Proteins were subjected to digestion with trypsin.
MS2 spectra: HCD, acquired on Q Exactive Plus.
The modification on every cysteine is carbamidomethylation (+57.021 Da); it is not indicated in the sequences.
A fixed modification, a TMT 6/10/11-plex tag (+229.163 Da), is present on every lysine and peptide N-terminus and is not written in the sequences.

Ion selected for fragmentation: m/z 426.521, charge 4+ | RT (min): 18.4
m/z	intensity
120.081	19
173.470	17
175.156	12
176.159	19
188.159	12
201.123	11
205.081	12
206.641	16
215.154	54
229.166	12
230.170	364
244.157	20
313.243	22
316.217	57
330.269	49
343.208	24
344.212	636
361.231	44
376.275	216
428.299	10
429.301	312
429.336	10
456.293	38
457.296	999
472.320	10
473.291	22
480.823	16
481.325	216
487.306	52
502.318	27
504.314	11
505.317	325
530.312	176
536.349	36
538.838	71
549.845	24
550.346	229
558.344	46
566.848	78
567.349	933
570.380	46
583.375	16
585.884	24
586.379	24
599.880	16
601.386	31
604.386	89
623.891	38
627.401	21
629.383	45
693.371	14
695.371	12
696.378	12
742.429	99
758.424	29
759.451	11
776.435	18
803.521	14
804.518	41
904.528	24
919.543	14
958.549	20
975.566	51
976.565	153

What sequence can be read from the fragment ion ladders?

The precursor at m/z 426.521 with charge 4+ has a neutral mass of 1702.055 Da.

From a start of water plus a proton (19.018), the y ions read from the C-terminal end:
y1 376.275: +357.257 = K(+229.16)
y2 505.317: +129.042 = E
y3 604.386: +99.069 = V
How far from the last y ion to MH+? 1098.68 = a gap, not read here

We read the b series from the N-terminus, starting from a proton (1.007):
b1 344.212: +343.205 = N with the terminal +229.16
b2 457.296: +113.084 = L/I
b3 570.380: +113.084 = L/I
b4 627.401: +57.021 = G
b5 742.429: +115.028 = D

Joining the ladders at b 742.429 and y 604.386: 357.25 = K(+229.16)

Peptide: NILGDKVEK | calculated mass: 1702.060 Da. The mass differences alone cannot distinguish L from I.

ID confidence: secure
Identified fragments: 230.170 [tag ion]; 244.157 [y2-H2O 2+]; 316.217 [a1]; 344.212 [b1]; 376.275 [y1]; 429.301 [a2]; 457.296 [b2]; 472.320 [y4-H2O 2+]; 473.291 [internal DK]; 481.325 [y4 2+]; 487.306 [y2-H2O]; 505.317 [y2]; 530.312 [internal GDK]; 538.838 [y5 2+]; 550.346 [b6 2+]; 558.344 [y6-H2O 2+]; 567.349 [y6 2+]; 570.380 [b3]; 586.379 [y3-H2O]; 599.880 [b7 2+]; 604.386 [y3]; 623.891 [y7 2+]; 627.401 [b4]; 629.383 [internal GDKV]; 742.429 [b5]